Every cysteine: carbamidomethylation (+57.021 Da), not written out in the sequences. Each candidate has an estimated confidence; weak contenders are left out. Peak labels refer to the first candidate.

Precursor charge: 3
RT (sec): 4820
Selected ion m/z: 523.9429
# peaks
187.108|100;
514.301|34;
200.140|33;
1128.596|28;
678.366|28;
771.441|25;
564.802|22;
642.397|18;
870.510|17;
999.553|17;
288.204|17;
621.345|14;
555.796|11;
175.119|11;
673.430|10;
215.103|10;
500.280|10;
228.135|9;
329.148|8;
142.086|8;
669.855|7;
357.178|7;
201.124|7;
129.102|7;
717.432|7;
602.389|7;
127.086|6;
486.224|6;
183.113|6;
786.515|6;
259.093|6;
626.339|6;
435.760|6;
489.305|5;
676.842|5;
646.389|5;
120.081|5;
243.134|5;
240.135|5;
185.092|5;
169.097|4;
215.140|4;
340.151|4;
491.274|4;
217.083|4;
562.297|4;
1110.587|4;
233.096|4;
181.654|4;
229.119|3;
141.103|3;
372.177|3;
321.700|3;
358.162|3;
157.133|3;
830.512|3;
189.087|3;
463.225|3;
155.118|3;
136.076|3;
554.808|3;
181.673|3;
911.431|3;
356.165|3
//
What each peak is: [(175.119, "y1 +R"), (288.204, "y2 +L"), (514.301, "y4 +PE"), (642.397, "y5 +K"), (321.700, "y5^2"), (771.441, "y6 +E"), (870.510, "y7 +V"), (435.760, "y7^2"), (999.553, "y8 +E"), (500.280, "y8^2"), (1128.596, "y9 +E"), (564.802, "y9^2"), (621.345, "y10^2 +I"), (678.366, "y11^2 +N"), (215.103, "b2 +DV"), (329.148, "b3 +N"), (491.274, "y8-H2O^2"), (1110.587, "y9-H2O"), (555.796, "y9-H2O^2"), (669.855, "y11-NH3^2"), (187.108, "a2"), (200.140, "internal NI-CO"), (201.124, "internal EV-CO"), (215.140, "internal IE-CO"), (228.135, "internal NI"), (229.119, "internal EV"), (243.134, "internal IE"), (259.093, "internal EE"), (340.151, "internal EEV-H2O"), (357.178, "internal NIE"), (358.162, "internal EEV"), (372.177, "internal IEE"), (486.224, "internal NIEE")]
Best candidate: DVNIEEVEKPELR
Estimated confidence: 99%
Alternatives: none close
Modifications: none | Formula: C67H112N18O25 | Calculated mass: 1568.8046 Da | Mass error: +1.4 ppm | Cleavages seen: 10 of 12 | Species: Mycobacterium tuberculosis | Residues whose order the peaks leave open: D1-V2, P10-E11

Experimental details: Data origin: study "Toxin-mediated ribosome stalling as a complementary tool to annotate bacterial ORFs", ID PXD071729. This one is from Mycobacterium tuberculosis H37Rv. enzyme=trypsin. For these measurements the instrument was Orbitrap Eclipse.